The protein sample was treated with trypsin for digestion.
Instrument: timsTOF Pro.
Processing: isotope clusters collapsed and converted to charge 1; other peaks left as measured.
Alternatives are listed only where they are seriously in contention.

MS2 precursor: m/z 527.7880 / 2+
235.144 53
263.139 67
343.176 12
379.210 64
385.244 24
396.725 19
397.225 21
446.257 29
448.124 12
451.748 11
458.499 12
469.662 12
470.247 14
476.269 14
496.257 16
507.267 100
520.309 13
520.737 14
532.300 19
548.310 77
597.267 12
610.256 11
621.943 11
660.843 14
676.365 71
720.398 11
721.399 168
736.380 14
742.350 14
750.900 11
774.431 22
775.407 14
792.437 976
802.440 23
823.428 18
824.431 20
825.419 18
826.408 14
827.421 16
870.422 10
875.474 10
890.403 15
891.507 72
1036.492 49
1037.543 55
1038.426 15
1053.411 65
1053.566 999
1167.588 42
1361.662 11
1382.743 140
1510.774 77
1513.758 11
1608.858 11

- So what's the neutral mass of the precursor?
  Neutral mass: 1053.561 Da; formula: (m/z − 1.00728) × 2.

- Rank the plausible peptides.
  1. YVAK(+86.04)QFGR, probability 90%

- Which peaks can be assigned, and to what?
  235.144  a2
263.139  b2
379.210  y3
385.244  int(VAK(+86.04))
396.725  y6++
446.257  y7++
507.267  y4
548.310  b4
676.365  b5
721.399  y5
775.407  y6-NH3
792.437  y6
823.428  b6
891.507  y7

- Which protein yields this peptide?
  Large ribosomal subunit protein mL64 (Gadd45gip1, Q9CR59), residues 56 to 63.